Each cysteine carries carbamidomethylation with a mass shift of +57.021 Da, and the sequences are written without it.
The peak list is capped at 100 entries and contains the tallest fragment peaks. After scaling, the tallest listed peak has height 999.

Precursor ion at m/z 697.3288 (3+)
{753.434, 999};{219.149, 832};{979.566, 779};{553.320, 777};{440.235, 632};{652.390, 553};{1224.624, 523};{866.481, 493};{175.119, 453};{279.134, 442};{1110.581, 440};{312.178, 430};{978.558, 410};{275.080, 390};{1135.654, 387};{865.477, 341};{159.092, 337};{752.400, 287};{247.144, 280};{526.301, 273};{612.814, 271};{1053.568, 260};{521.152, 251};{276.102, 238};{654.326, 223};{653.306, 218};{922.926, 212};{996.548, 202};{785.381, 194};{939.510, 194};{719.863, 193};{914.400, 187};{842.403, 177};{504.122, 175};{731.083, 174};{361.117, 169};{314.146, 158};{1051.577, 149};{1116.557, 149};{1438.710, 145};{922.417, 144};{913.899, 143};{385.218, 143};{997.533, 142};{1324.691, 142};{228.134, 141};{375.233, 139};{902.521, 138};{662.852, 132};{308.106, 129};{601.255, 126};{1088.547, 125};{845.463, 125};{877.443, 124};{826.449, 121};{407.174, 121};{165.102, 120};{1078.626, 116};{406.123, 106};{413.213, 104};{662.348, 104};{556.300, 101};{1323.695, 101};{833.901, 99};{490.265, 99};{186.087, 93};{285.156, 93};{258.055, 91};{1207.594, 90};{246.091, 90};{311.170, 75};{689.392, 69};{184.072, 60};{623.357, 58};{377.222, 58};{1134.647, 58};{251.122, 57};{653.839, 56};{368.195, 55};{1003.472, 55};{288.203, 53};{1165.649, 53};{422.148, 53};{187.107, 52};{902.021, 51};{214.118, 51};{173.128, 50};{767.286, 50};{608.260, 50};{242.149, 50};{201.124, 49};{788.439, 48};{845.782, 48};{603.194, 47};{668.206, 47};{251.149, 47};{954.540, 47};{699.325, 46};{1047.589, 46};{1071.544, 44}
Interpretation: VFCNMDVNGGGWTVIQHR
Certainty: high
Calculated monoisotopic mass: 2088.9622 Da
Share of listed intensity explained: 56%
Backbone bonds with an ion: 16 of 17
Protein: Angiopoietin-1 (ANGPT1, Q15389)
Protein's organism: Homo sapiens
Peak labels: y6 753.434, a2 219.149, y4 553.320, y3 440.235, y5 652.390, y11 1224.624, y1 175.119, y10 1110.581, y2 312.178, internal CN 275.080, Imm-W 159.092, b2 247.144, y11(2+) 612.814, y9 1053.568, y16(2+) M+1 922.926, y8 996.548, y14(2+) 785.381, y7 939.510, y13(2+) 719.863, y16-NH3(2+) M+1 914.400, y15(2+) 842.403, internal NMD 361.117, y13 1438.710, y16(2+) 922.417, y16-NH3(2+) 913.899, y12 M+1 1324.691, y12(2+) M+1 662.852, internal FC 308.106, b3 407.174, internal CNM 406.123, y12(2+) 662.348, y12 1323.695, y8-NH3(2+) 490.265, y11-NH3 1207.594, internal NM 246.091, y6(2+) 377.222, y12-NH3(2+) 653.839, internal FCN 422.148, internal VN 214.118, internal TV-CO 173.128, b6 767.286, internal IQ 242.149, internal TV 201.124

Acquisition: The sample under study is from Homo sapiens. Experimental condition: material: peripheral blood mononuclear cell nuclear extract; treatment: none (nuclear proteome); extract: nuclear extract, FASP digest; method: label-free, SAX fractionation; fraction: SAX pH 11. Digested with trypsin. Peptide fragmentation: HCD.